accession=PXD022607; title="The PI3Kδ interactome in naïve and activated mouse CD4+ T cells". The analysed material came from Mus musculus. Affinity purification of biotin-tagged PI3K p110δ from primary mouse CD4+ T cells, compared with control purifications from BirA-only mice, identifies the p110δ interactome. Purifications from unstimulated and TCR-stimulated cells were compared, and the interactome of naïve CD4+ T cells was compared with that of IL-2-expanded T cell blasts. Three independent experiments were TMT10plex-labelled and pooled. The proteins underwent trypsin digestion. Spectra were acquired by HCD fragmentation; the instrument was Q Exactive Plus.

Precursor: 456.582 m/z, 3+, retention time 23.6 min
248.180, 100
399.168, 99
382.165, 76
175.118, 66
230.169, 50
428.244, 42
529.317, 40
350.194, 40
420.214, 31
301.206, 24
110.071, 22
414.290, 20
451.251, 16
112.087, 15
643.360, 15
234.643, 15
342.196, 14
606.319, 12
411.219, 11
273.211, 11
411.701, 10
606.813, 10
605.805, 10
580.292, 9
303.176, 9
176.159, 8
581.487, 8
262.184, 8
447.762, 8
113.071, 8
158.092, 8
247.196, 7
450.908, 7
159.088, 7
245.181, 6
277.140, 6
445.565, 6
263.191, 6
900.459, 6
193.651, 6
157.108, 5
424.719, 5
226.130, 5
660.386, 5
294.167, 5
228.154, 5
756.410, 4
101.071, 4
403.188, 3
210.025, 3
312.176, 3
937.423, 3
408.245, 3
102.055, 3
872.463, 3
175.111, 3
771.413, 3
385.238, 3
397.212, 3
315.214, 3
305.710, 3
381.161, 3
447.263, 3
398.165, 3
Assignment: [TMT6plex]-AIDNQEHRR (firm, 99%)
PTMs: a TMT 6/10/11-plex tag on the N-terminus
Molecular formula: C53[13C]4H95N20[15N]O18
Calculated mass: 1366.7268 Da
Share of listed intensity explained: 41%
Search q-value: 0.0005
Source protein: Protein LSM14 homolog A (Lsm14a, Q8K2F8)
Position in protein: 230-238
Protein's organism: Mus musculus
Observed mass: 1366.724 Da
Stretches of unproven order: H7-R8
Matched peaks:
- 175.118: y(1)
- 230.169: intact tag
- 529.317: b(3)
- 420.214: y(6)++
- 301.206: b(1)
- 110.071: immonium H
- 414.290: b(2)
- 451.251: y(3)-NH3
- 112.087: immonium R-NH3
- 643.360: b(4)
- 234.643: y(3)++
- 273.211: a(1)
- 411.701: y(6)-NH3++
- 580.292: y(4)-NH3
- 158.092: y(1)-NH3
- 450.908: precursor-NH3+++
- 900.459: b(6)
- 157.108: y(1)-H2O
- 226.130: y(3)-NH3++
- 101.071: immonium Q
- 937.423: y(7)-NH3
- 102.055: immonium E
- 872.463: a(6)
- 771.413: b(5)